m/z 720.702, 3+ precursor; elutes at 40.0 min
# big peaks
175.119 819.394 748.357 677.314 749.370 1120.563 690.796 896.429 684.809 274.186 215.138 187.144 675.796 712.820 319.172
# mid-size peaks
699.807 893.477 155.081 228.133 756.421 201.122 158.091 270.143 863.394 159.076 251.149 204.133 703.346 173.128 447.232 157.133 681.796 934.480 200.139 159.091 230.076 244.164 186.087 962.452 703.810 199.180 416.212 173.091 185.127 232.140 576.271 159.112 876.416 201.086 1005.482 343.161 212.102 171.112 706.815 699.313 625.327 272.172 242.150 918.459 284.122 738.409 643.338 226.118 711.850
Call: (+57.02)-DKGAITIIGGGDSVAATEQSGR
Certainty: 0.60
Alternatives: none found
Fragment matches:
y1 175.119
y8 819.394
y7 748.357
y6 677.314
y3 319.172
int IGG 228.133
b7 756.421
y1-NH3 158.091
y4 447.232
int GGD 230.076
y2 232.140
y5 576.271
y10 1005.482
b6-H2O 625.327
int GAI 242.150
y9 918.459
b2-NH3 284.122
b7-H2O 738.409
b6 643.338

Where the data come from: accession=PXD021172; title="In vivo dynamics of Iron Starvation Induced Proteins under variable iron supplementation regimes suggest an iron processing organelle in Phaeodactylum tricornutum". Material from Phaeodactylum tricornutum was analysed. Proteins were proteolysed with trypsin. Note that the instrument was Q Exactive Plus.